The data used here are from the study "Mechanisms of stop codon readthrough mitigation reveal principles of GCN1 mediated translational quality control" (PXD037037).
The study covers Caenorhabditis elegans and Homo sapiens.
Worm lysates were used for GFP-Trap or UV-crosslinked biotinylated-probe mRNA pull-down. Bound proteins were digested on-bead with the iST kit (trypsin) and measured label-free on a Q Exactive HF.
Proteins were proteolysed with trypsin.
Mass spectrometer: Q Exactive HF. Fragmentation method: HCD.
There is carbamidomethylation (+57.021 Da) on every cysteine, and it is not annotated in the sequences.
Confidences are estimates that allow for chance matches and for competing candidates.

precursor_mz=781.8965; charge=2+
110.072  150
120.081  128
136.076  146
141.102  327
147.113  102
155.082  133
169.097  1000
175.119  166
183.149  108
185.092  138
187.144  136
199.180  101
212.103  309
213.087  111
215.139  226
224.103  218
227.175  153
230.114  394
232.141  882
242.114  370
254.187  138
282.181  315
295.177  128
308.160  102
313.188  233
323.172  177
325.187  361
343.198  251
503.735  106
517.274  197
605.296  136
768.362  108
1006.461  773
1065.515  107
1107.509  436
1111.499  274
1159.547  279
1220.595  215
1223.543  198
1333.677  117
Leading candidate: QTLITPYNDLGN[Deamidated]GR, 98%
Mods: deamidation on N12
Precursor error: +3.1 ppm
Explained intensity: 51%
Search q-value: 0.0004
Taxon: Caenorhabditis elegans
Observed mass: 1561.778 Da
Residues whose order the peaks leave open: Q1-T2, P6-D9, L10-N12
Marked peaks:
- 175.119: y1 +R
- 232.141: y2 +G
- 517.274: y5 +LGN[Deamidated]
- 1006.461: y9
- 503.735: y9^2+
- 1107.509: y10 +T
- 1220.595: y11 +I
- 1333.677: y12 +L
- 230.114: b2 +QT
- 343.198: b3 +L
- 212.103: b2-H2O
- 213.087: b2-NH3
- 325.187: b3-H2O
- 187.144: int. TL-CO
- 199.180: int. LI-CO
- 215.139: int. TL
- 227.175: int. LI
- 136.076: imm(Y)